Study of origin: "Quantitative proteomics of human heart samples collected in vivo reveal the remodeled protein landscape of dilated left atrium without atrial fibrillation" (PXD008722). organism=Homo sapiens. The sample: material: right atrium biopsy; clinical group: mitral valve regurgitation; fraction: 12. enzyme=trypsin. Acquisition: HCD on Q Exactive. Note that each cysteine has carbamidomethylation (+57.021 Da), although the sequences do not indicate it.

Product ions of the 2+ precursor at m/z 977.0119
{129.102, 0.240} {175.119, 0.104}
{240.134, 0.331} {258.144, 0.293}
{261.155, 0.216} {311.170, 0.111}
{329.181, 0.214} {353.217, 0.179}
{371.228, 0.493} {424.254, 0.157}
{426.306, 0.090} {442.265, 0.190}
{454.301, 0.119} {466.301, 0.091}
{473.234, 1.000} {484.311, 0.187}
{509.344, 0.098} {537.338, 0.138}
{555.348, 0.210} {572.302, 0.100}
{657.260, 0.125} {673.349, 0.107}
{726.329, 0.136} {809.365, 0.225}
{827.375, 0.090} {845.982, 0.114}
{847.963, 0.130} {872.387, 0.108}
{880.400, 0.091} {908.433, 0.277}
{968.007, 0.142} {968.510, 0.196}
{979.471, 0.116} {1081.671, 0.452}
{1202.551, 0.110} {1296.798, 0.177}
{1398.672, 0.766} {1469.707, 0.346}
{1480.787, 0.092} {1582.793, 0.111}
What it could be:
#1 EKLIAPVAEEEATVPN[Deamidated]NK (probable, 95%)
Modifications: deamidation on N16 | Molecular formula: C85H141N21O31 | Share of listed intensity explained: 64% | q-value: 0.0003 | Source protein: L-lactate dehydrogenase B chain (LDHB, P07195) | Position in protein: 6-23 | Organism: Homo sapiens
Annotation: y_1-H2O 129.102 | b_2-H2O 240.134 | b_2 258.144 | y_2 261.155 | b_3-H2O 353.217 | b_3 371.228 | internal-KLIA 426.306 | b_4-H2O 466.301 | y_4 473.234 | b_4 484.311 | b_5-H2O 537.338 | b_5 555.348 | y_5 572.302 | y_6 673.349 | parent-H2O(2+) 968.007 | parent-H2O(2+) M+1 968.510 | y_11 1202.551 | y_13 1398.672 | y_14 1469.707 | b_14 1480.787 | y_15 1582.793